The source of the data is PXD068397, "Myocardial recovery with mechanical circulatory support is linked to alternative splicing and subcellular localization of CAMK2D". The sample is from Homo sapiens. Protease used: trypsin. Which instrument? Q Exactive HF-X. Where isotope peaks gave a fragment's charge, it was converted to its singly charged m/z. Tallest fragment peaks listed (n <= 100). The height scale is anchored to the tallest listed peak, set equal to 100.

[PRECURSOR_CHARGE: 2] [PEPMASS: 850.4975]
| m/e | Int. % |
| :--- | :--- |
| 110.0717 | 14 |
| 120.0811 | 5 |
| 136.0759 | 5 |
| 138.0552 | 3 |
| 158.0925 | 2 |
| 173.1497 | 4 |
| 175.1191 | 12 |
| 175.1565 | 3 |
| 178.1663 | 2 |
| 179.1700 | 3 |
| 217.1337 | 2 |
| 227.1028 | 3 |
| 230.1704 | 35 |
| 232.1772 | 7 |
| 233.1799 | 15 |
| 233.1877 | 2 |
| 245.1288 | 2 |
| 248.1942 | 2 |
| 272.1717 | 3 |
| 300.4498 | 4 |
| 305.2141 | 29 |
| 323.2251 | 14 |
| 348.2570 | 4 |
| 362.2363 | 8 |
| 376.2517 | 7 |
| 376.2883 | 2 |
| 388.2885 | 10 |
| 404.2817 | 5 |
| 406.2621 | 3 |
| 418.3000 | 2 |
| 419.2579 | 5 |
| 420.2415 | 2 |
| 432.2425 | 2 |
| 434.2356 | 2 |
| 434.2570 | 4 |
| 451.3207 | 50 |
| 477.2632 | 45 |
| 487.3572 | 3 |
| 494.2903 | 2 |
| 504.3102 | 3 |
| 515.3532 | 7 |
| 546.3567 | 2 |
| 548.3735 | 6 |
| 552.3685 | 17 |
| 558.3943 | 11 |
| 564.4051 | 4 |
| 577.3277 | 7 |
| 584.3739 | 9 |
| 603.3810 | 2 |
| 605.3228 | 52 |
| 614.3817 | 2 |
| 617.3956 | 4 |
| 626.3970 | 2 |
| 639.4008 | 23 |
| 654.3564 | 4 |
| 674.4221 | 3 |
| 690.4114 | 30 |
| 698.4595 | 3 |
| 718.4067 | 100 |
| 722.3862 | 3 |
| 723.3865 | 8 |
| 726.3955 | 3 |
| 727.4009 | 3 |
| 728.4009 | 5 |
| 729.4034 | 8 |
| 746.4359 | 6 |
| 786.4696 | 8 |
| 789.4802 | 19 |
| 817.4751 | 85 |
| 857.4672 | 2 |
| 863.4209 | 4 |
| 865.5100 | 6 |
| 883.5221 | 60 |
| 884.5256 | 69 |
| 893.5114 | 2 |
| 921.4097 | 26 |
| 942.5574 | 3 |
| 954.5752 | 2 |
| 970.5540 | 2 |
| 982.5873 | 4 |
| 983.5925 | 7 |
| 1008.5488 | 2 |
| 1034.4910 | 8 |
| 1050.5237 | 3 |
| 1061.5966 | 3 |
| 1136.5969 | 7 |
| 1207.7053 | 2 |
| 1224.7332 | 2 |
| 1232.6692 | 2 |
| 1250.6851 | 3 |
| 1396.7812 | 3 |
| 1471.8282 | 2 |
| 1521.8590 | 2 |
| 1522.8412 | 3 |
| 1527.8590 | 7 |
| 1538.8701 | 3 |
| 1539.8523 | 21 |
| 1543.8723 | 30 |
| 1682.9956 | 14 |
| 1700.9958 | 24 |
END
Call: [+304.2071]-GDQLVPFSTK[+304.2071]
Probability correct: 99%
Molecular formula: C65[13C]14H128N14[15N]4O22
Calculated monoisotopic mass: 1698.9802 Da
Precursor mass error: +0.2 ppm
Bonds covered: 9 of 9
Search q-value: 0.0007
Source protein: Transmembrane protein 43 (TMEM43, Q9BTV4)
Position in protein: 269-278
Peak annotations: 718.4067: b4, 817.4751: b5, 883.5221: y5, 605.3228: b3, 451.3207: y1, 477.2632: b2, 690.4114: a4, 305.2141: cleaved tag, 639.4008: y3, 789.4802: a5, 552.3685: y2, 786.4696: y4, 362.2363: b1, 577.3277: a3, 865.5100: y5-H2O, 120.0811: imm. F, 982.5873: y6, 1061.5966: b7, 217.1337: int. PF-CO, 245.1288: int. PF